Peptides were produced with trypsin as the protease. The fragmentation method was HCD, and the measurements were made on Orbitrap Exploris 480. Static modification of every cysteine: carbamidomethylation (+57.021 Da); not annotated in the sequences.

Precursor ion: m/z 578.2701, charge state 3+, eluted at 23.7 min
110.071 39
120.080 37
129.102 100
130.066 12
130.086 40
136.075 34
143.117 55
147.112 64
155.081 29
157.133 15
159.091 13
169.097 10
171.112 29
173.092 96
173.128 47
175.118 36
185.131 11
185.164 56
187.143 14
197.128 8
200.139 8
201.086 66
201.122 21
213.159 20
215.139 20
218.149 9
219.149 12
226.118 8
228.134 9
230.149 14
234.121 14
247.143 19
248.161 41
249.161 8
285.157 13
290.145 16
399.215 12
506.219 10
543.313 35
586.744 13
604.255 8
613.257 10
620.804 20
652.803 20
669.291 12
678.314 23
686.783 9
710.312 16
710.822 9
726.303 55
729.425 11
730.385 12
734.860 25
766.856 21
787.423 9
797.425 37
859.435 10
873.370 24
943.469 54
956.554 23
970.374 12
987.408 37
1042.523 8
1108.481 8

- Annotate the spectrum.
  147.112: y1+ +K | 248.161: y2+ +T | 652.803: y10++ | 710.312: y11++ +D | 766.856: y12++ +L | 201.086: b2+ +AE | 613.257: b10++ | 686.783: b11++ +M(ox) | 129.102: y1-H2O+ | 130.086: y1-NH3+ | 230.149: y2-H2O+ | 620.804: y10-CH4SO++ | 678.314: y11-CH4SO++ | 734.860: y12-CH4SO++ | 604.255: b10-H2O++ | 173.092: a2+ | 110.071: imm(H) | 159.091: imm(W)

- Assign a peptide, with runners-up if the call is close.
  AELDHDRDWSM(ox)ITK 99%
Probable co-eluting peptide: AVNFGYTDDR, charge 2, m/z 579.26; its peaks: 171.112: b2+ | 175.118: y1+ | 285.157: b3+ | 290.145: y2+ | 506.219: y4+ | 726.303: y6+ | 873.370: y7+ | 987.408: y8+